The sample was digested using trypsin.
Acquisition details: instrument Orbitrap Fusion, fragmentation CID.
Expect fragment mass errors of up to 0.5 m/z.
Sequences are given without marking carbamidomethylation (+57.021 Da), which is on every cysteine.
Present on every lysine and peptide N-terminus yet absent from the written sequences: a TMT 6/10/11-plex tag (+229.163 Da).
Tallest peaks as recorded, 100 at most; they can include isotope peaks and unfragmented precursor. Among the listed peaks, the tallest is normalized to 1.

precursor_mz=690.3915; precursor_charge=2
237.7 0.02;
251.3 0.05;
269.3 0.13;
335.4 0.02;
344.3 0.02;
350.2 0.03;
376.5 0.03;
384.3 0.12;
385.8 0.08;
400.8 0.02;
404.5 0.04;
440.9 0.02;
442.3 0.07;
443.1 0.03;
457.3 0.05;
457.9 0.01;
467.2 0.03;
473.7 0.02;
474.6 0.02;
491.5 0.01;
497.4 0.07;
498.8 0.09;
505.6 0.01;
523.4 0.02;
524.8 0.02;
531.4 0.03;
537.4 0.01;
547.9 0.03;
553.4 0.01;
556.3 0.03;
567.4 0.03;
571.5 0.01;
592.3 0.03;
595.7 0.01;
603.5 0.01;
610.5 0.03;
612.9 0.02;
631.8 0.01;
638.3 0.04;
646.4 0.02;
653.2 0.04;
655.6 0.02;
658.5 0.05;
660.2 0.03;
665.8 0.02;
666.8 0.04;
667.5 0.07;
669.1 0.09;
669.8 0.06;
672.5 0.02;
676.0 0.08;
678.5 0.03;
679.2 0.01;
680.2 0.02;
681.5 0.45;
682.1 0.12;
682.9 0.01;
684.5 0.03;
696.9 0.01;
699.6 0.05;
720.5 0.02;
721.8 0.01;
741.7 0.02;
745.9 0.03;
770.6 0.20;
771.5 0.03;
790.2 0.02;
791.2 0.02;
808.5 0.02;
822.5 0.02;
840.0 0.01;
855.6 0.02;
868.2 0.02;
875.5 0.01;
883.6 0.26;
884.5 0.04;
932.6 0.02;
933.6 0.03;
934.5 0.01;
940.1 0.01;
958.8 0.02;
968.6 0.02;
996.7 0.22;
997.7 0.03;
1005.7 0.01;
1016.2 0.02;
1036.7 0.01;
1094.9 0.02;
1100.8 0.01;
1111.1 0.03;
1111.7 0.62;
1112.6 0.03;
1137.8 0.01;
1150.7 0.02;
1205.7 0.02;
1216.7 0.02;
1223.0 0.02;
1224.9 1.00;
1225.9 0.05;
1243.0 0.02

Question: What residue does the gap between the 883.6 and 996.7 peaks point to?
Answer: The interval measures 113.1 and matches leucine or isoleucine (L/I), residue mass 113.1.

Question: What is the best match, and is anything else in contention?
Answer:
1. NLNQALLDLH: 0.99

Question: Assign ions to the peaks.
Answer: 251.3 [y2-H2O], 269.3 [y2], 384.3 [y3], 457.3 [b2], 497.4 [y4], 610.5 [y5], 699.6 [b4], 770.6 [b5], 771.5 [b5 iso1], 883.6 [b6], 884.5 [b6 iso1], 996.7 [b7], 997.7 [b7 iso1], 1111.7 [b8], 1112.6 [b8 iso1], 1224.9 [b9], 1225.9 [b9 iso1]

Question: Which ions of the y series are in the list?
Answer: y2, y3, y4 and y5.

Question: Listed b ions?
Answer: b2, b4, b5, b6, b7, b8 and b9.